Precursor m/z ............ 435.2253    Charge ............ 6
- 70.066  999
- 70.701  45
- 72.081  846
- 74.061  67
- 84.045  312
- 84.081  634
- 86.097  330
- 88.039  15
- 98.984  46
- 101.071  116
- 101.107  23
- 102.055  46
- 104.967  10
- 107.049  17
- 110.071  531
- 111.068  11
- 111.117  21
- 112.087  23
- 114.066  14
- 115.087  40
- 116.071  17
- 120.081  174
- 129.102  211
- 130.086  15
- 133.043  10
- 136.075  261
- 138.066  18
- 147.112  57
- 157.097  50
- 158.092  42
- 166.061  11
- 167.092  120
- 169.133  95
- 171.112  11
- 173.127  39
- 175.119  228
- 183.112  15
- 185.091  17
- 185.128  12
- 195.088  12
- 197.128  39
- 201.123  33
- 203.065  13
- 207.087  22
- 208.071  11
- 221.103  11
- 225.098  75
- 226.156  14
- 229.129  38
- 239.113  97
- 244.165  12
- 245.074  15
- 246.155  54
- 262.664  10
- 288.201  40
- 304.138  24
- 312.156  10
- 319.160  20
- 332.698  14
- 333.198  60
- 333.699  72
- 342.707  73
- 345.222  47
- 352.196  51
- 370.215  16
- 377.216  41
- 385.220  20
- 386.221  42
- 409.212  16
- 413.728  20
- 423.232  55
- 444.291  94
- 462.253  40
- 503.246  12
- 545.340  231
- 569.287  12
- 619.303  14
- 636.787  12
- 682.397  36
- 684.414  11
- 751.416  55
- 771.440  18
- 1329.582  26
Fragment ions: 175.119 = y1 +R, 246.155 = y2 +A, 345.222 = y3 +V, 444.291 = y4 +V, 545.340 = y5 +T, 370.215 = y6²⁺ +H[+57.0215], 413.728 = y7²⁺ +S, 462.253 = y8²⁺ +P, 226.156 = b2 +KP, 569.287 = b5 +VDE, 636.787 = b10²⁺, 158.092 = y1-NH3, 229.129 = y2-NH3, 101.107 = a1, 157.097 = internal-PS-CO, 169.133 = internal-PV-CO, 171.112 = internal-VA, 173.127 = internal-TV-CO, 183.112 = internal-TV-H2O, 185.091 = internal-PS, 185.128 = internal-LA, 197.128 = internal-PV, 201.123 = internal-TV, 245.074 = internal-DE, 312.156 = internal-PVD, 70.066 = Imm-P, 72.081 = Imm-V, 74.061 = Imm-T, 84.045 = Imm-E-H2O, 84.081 = Imm-K-NH3, 86.097 = Imm-L/I, 88.039 = Imm-D, 101.071 = Imm-Q, 102.055 = Imm-E, 110.071 = Imm-H, 112.087 = Imm-R-NH3, 133.043 = Imm-C(cam), 136.075 = Imm-Y
Peptide call: KPVDEYKDC[+57.0215]HLAQVPSH[+57.0215]TVVAR
Certainty: uncertain, 40%
Other possibilities: KPVDEYKDC[+57.0215]H[+57.0215]LAQVPSHTVVAR (outside chance, 10%); KPVDEYK[+57.0215]DC[+57.0215]HLAQVPSHTVVAR (outside chance, 5%); other (uncertain, 45%)
The doubt is over which residue is modified.
Neutral mass: 2605.308 Da

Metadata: The sample comes from Homo sapiens. CSF 50 ul, RapigestSF denaturation, DTT reduction, IAM alkylation, overnight trypsin digestion, desalting; nanoLC (EASY-nLC 1000) Q Exactive Plus, 120 min gradient, DDA HCD. The sample: material: cerebrospinal fluid. Protease: trypsin. Where isotope peaks gave a fragment's charge, it was converted to its singly charged m/z.